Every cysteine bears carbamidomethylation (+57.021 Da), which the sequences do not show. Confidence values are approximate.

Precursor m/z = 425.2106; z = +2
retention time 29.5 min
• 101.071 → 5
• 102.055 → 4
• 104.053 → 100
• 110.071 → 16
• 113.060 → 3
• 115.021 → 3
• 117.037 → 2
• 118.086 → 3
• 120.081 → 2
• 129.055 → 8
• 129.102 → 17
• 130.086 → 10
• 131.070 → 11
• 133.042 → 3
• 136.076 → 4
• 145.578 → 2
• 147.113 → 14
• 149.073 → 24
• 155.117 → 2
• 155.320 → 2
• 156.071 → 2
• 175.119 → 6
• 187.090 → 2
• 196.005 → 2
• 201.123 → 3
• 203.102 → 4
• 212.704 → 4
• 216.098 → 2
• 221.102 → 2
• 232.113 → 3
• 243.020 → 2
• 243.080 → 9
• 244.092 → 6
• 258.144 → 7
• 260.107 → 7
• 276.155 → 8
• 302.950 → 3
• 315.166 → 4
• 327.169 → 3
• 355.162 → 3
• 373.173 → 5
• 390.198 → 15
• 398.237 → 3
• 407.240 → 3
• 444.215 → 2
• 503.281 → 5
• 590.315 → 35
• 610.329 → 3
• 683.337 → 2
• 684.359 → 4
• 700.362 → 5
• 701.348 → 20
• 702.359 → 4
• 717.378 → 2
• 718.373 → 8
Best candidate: MQSLNEK
Reliability: 0.99
Modifications: none; Elemental formula: C34H60N10O13S; Mass error: +0.5 ppm; Cleavages seen: 6 of 6; From protein: Isoform 4 of Inhibitor of nuclear factor kappa-B kinase-interacting protein (IKBIP, Q70UQ0-4); Position in protein: 145-151; Precursor neutral mass: 848.407 Da; Order taken from the database: none
Fragment ions: 101.071 (imm(Q)) | 102.055 (imm(E)) | 104.053 (imm(M)) | 129.102 (y1-H2O) | 130.086 (y1-NH3) | 147.113 (y1) | 201.123 (internal SL) | 216.098 (internal QS) | 232.113 (a2) | 243.080 (b2-NH3) | 244.092 (internal NE) | 258.144 (y2-H2O) | 260.107 (b2) | 276.155 (y2) | 315.166 (internal SLN) | 373.173 (y3-NH3) | 390.198 (y3) | 503.281 (y4) | 590.315 (y5) | 700.362 (y6-H2O) | 701.348 (y6-NH3) | 718.373 (y6)

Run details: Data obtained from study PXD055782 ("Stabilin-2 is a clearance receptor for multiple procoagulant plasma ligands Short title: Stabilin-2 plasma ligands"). The analysed material came from Homo sapiens. Proteins were digested with trypsin. Measured on Q Exactive (HCD).